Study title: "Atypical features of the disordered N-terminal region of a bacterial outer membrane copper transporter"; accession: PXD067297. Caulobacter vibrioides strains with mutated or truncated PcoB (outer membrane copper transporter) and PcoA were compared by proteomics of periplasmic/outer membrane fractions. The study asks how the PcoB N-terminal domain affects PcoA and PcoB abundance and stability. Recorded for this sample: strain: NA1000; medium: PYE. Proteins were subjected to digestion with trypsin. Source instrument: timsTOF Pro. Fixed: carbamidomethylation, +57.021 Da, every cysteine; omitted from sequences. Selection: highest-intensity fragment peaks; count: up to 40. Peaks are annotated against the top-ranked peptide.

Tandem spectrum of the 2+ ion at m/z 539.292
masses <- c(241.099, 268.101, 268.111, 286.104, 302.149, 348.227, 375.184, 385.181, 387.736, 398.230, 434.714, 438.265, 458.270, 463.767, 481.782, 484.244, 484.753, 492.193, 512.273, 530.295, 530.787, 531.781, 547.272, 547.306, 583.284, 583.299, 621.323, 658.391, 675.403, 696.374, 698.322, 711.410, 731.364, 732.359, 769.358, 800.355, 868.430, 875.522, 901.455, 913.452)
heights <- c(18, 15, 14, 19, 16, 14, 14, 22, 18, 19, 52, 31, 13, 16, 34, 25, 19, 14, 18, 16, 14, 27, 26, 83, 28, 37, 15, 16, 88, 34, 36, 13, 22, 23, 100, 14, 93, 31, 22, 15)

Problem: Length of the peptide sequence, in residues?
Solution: Residue count: 10.

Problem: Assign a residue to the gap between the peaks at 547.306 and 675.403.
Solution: Gap of 128.097 observed, consistent with residue mass 128.095 for lysine (K).

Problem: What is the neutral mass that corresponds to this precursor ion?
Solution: M = (m/z − 1.00728) × 2 = 1076.569 Da.

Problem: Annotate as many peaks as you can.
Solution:
286.104	b3-18
387.736	y7^2
438.265	y8^2
458.270	y4-18
481.782	y9^2
530.295	p-18^2
530.787	p-17^2
547.306	y5
675.403	y6
731.364	b7
875.522	y8
913.452	b9-18

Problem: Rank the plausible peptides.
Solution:
1) DSTVKAESLK (99%)

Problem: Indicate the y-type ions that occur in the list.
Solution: y5, y6, y7, y8 and y9.